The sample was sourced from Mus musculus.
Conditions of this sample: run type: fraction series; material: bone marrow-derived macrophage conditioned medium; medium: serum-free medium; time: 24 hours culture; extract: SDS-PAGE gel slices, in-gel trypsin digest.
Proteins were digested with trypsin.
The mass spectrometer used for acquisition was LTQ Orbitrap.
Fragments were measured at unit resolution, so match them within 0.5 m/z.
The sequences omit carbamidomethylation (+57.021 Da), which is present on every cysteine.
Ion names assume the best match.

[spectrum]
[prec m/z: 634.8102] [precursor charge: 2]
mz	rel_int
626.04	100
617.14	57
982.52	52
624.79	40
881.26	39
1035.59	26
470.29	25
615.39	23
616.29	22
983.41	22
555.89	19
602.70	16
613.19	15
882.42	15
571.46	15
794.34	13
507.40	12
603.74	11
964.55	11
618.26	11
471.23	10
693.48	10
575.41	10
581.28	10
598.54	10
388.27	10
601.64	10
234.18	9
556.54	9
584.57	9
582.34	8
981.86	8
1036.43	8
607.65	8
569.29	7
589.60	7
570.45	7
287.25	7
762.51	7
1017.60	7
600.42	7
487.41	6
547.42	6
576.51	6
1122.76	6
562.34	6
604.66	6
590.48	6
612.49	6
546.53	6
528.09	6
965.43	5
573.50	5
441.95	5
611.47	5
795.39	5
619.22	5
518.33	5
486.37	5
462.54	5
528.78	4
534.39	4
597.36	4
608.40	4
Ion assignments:
234.18 y2
287.25 b3
388.27 b4
507.40 y5
555.89 y10(2+)
584.57 y11(2+)
626.04 prec-18(2+)
693.48 y6
762.51 b7
794.34 y7
795.39 y7 isotope
881.26 y8
882.42 y8 isotope
964.55 y9-18
982.52 y9
983.41 y9 isotope
1017.60 b10-18
1035.59 b10
1036.43 b10 isotope
1122.76 b11
Ranked matches:
1) TGKTSTWSGESK, 0.99
Modified residues: none
Intensity explained: 46%
Backbone bonds with an ion: 9 of 11
From protein: Nucleolin (Ncl, P09405)
Location: 476-487
Observed mass: 1267.606 Da